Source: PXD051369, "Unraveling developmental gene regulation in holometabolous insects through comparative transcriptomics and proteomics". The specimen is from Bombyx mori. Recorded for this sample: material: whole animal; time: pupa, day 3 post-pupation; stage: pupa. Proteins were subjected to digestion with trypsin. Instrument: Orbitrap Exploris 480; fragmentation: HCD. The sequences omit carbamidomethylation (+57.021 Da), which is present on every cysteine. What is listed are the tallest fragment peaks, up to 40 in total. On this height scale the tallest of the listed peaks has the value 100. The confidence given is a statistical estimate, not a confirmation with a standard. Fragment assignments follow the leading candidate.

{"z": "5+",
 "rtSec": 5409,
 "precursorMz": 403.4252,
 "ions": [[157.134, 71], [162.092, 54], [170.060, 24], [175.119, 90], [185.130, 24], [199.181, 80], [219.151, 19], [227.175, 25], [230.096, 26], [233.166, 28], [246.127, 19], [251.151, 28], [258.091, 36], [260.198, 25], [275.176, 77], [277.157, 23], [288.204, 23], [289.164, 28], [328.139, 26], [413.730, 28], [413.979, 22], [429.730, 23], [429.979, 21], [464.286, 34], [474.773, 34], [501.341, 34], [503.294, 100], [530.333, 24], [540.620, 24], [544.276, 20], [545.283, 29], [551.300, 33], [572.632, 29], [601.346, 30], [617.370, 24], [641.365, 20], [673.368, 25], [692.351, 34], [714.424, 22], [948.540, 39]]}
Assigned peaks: 260.198: y2 | 464.286: y4 | 601.346: y5 | 714.424: y6 | 948.540: y8 | 474.773: y8^2+ | 673.368: y11^2+ | 572.632: y14^3+ | 227.175: b2 | 641.365: y11-CH4SO^2+ | 199.181: a2
Leading candidate: LLAPCLHM[+15.9949]LPHLHFGLK
Estimated probability: 99%
Calculated mass: 2012.0852 Da; Share of listed intensity explained: 26%; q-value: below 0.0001; Protein match: Lysine--tRNA ligase (101740883, A0A8R2AK49); Protein positions: 204-220; Observed mass: 2012.090 Da